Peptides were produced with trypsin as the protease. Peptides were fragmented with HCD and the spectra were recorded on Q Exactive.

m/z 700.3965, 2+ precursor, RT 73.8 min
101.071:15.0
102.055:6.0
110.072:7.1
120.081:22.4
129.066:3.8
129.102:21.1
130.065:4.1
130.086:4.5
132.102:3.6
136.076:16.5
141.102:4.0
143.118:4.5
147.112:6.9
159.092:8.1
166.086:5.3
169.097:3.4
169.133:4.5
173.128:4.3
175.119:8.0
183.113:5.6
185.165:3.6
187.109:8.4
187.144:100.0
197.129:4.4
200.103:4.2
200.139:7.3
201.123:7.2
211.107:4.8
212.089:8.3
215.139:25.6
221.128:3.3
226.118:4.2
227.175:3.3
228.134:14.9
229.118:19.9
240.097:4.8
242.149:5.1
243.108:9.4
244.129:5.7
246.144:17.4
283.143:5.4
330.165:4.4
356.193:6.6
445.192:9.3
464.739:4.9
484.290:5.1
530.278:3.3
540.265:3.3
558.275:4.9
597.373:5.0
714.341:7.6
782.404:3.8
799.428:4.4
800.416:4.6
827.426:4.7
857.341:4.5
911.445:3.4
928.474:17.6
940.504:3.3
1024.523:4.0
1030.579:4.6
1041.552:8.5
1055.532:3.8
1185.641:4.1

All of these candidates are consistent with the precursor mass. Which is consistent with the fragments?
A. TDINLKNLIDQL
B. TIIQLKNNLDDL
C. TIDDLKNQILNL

C, TIDDLKNQILNL. b and y ions matched: 3 for A, 3 for B and 11 for C.

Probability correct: 0.99
Assignments: 132.10 [y1] | 246.14 [y2] | 1185.64 [y10] | 215.14 [b2] | 330.17 [b3] | 445.19 [b4] | 558.28 [b5] | 800.42 [b7] | 928.47 [b8] | 464.74 [b8++] | 1041.55 [b9] | 228.13 [y2-H2O] | 229.12 [y2-NH3] | 197.13 [b2-H2O] | 540.27 [b5-H2O] | 782.40 [b7-H2O] | 911.45 [b8-NH3] | 1024.52 [b9-NH3] | 187.14 [a2] | 530.28 [a5] | 227.18 [int. IL] | 242.15 [int. QI] | 243.11 [int. NQ] | 356.19 [int. NQI] | 484.29 [int. LKNQ] | 101.07 [Q immonium]